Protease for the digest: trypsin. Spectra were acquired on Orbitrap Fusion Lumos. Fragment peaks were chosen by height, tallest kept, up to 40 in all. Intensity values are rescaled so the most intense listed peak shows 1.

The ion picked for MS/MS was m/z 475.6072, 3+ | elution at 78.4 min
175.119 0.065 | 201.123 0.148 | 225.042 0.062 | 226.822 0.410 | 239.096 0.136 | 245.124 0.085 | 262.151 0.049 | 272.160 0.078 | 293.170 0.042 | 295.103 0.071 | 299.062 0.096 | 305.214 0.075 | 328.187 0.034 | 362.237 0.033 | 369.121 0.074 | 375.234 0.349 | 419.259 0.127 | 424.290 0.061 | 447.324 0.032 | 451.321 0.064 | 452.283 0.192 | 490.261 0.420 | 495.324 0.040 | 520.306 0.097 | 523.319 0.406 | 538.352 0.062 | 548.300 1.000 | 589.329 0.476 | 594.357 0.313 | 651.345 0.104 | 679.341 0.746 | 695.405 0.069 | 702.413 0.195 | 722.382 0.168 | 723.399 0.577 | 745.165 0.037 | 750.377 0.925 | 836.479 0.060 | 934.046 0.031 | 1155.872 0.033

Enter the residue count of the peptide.
Its length is 10 residues.

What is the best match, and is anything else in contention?
(tmtpro)-FAAEIVDISR
Assignment confidence: almost certain, 99%

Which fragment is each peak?
  175.119 y1
  262.151 y2
  375.234 y3
  490.261 y4
  589.329 y5
  702.413 y6
  452.283 b1
  523.319 b2
  594.357 b3
  723.399 b4
  836.479 b5
  245.124 y2-NH3
  424.290 a1
  495.324 a2
  695.405 a4
  201.123 internal IS
  328.187 internal IVD
  305.214 cleaved tag